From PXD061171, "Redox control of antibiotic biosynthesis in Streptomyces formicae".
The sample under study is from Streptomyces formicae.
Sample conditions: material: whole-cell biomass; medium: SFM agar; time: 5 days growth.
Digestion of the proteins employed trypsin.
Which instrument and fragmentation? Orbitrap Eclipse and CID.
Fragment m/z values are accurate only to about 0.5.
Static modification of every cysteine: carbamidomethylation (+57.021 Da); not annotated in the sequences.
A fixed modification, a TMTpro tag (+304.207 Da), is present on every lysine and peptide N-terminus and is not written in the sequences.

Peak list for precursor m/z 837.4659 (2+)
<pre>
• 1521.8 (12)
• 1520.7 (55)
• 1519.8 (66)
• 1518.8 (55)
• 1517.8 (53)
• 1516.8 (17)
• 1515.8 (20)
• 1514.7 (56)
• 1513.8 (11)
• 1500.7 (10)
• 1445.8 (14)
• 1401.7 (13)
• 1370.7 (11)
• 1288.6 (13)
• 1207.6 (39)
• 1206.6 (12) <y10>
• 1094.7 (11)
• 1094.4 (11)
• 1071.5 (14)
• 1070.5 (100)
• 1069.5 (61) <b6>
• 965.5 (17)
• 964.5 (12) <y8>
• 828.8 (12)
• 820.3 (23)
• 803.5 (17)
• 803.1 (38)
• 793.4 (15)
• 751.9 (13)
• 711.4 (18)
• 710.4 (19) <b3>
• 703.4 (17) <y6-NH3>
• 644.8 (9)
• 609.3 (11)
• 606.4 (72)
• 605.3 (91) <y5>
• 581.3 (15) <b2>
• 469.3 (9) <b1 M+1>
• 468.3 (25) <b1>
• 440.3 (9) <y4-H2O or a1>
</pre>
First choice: YLEMLDFALVR (90%)
Chemical formula: C72[13C]7H125N15[15N]2O20S
Matched intensity: 25%
Cleavages seen: 4 of 10
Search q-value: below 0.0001
Precursor neutral mass: 1672.917 Da
Order not shown by the fragments: M4-D6, F7-R11